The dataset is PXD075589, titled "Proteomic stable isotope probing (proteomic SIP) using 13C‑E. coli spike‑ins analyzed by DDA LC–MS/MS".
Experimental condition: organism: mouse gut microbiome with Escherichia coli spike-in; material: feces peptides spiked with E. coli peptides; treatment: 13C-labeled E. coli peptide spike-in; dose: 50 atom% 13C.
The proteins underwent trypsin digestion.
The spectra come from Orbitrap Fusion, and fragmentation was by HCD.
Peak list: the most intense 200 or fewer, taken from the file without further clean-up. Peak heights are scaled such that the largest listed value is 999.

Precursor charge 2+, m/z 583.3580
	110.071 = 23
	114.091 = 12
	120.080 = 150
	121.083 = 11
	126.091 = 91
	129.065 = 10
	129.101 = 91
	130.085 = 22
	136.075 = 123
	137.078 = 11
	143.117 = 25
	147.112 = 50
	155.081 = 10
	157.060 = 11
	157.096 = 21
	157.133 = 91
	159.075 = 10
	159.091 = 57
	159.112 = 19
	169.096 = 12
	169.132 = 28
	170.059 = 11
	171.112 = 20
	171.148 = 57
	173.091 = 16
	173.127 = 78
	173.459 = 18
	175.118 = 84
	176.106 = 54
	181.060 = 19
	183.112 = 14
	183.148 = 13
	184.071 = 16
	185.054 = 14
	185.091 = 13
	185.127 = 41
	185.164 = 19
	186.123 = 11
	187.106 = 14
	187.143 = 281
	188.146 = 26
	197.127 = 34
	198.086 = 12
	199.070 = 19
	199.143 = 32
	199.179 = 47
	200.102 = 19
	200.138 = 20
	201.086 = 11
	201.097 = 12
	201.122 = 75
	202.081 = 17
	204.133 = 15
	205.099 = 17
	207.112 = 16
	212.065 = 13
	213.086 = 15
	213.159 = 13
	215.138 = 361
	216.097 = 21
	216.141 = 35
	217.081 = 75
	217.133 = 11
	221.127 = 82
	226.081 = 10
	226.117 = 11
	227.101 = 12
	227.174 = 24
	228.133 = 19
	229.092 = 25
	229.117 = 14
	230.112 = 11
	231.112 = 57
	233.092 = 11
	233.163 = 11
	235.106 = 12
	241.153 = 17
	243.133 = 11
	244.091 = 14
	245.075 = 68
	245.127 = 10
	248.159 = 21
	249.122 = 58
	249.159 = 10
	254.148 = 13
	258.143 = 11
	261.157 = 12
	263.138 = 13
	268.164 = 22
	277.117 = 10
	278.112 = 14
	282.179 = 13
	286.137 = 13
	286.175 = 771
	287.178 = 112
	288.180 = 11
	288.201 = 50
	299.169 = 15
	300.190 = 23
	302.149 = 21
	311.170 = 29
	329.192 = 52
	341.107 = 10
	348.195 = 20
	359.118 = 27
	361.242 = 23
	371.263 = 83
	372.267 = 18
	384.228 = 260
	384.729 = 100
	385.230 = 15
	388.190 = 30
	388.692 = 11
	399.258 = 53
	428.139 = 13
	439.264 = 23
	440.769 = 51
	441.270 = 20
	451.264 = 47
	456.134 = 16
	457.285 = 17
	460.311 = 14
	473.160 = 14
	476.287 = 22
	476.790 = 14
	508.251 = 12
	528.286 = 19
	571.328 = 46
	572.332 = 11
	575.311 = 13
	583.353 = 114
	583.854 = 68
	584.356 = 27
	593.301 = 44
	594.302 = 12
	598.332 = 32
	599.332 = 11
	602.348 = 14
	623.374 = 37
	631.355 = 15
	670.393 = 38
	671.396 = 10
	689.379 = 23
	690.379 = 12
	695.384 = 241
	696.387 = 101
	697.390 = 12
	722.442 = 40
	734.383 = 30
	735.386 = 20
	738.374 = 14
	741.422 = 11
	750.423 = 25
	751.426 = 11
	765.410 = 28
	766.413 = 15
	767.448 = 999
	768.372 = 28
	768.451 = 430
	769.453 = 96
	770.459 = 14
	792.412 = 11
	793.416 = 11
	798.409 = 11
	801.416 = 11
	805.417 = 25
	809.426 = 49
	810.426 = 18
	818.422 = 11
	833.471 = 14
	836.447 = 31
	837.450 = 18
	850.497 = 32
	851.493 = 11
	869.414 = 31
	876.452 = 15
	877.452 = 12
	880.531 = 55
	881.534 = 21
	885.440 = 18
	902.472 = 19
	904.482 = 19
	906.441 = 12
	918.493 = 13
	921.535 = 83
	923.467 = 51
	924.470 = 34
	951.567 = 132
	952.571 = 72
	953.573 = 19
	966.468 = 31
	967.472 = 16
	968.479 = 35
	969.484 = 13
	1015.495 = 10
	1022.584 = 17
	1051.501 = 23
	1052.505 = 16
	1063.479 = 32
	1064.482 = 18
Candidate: TLAIPVNKPGR
Confidence: 99%
Close rivals: none
Precursor mass error: +3.0 ppm; Cleavages seen: 8 of 10; Observed mass: 1164.701 Da; Cleavage: one end was not made by the enzyme; Order taken from the database: T1-L2, P9-G10
Labelled peaks: 175.118 y1, 329.192 y3, 457.285 y4, 571.328 y5, 670.393 y6, 767.448 y7, 384.228 y7 2+, 880.531 y8, 440.769 y8 2+, 951.567 y9, 476.287 y9 2+, 215.138 b2, 286.175 b3, 399.258 b4, 750.423 y7-NH3, 197.127 b2-H2O, 268.164 b3-H2O, 187.143 a2, 371.263 a4, 583.353 precursor 2+, 155.081 PG internal, 157.133 LA-CO internal, 185.127 LA internal, 282.179 AIP internal, 311.170 PVN internal, 439.264 PVNK internal, 188.146 a2 M+1, 216.141 b2 M+1, 287.178 b3 M+1, 288.180 b3 M+2, 372.267 a4 M+1, 384.729 y7 2+ M+1, 385.230 y7 2+ M+2, 441.270 y8 2+ M+1, 476.790 y9 2+ M+1, 572.332 y5 M+1, 583.854 precursor 2+ M+1, 584.356 precursor 2+ M+2, 671.396 y6 M+1, 751.426 y7-NH3 M+1, 768.451 y7 M+1, 769.453 y7 M+2, 770.459 y7 M+3, 881.534 y8 M+1, 952.571 y9 M+1, 953.573 y9 M+2